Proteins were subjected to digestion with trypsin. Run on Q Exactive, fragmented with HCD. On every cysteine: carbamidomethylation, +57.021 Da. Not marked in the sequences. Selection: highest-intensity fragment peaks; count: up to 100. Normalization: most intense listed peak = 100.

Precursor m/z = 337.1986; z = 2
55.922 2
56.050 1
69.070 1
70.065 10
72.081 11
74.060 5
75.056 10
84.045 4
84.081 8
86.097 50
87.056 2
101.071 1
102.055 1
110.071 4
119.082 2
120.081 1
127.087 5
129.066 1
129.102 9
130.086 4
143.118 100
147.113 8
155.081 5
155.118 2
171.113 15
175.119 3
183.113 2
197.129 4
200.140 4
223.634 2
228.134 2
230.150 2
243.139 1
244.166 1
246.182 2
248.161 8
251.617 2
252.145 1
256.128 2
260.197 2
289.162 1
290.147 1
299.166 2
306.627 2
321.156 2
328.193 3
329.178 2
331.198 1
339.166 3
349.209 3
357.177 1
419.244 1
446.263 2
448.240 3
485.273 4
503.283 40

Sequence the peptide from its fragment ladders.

Converting the precursor at m/z 337.1986 (2+) to neutral mass gives 672.383 Da.

Series: y; read from: C-terminus; start: water plus a proton (19.018):
y1 147.113: +128.095 = K
y2 248.161: +101.048 = T
y3 349.209: +101.048 = T
y4 446.263: +97.054 = P
y5 503.283: +57.020 = G
What is left from the last y ion to MH+: 170.11 = a gap that may be A + V, or G + L/I (this step gives no order)

b series (read from the N-terminus; start 1.007, a proton):
b2 171.113: +170.106 = a gap that may be A + V, or G + L/I (this step gives no order)
b3 228.134: +57.021 = G

Putting the steps together: [170.106]GPTTK. This is not a full sequence.

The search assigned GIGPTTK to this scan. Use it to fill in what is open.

Gap 170.106 -> GI (170.106)
Its calculated mass is 672.381 Da, and the precursor gives 672.383.

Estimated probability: 95%
Fragment matches: y1 147.113 | y2 248.161 | y3 349.209 | y4 446.263 | y4++ 223.634 | y5 503.283 | y5++ 252.145 | b2 171.113 | b3 228.134 | y1-H2O 129.102 | y1-NH3 130.086 | y2-H2O 230.150 | y3-H2O 331.198 | y5-H2O 485.273 | y5-H2O++ 243.139 | a2 143.118 | a3 200.140 | precursor-H2O++ 328.193 | internal GP-CO 127.087 | internal GP 155.081 | internal GPT 256.128 | internal GPTT 357.177 | Imm-P 70.065 | Imm-T 74.060 | Imm-K-NH3 84.081 | Imm-L/I 86.097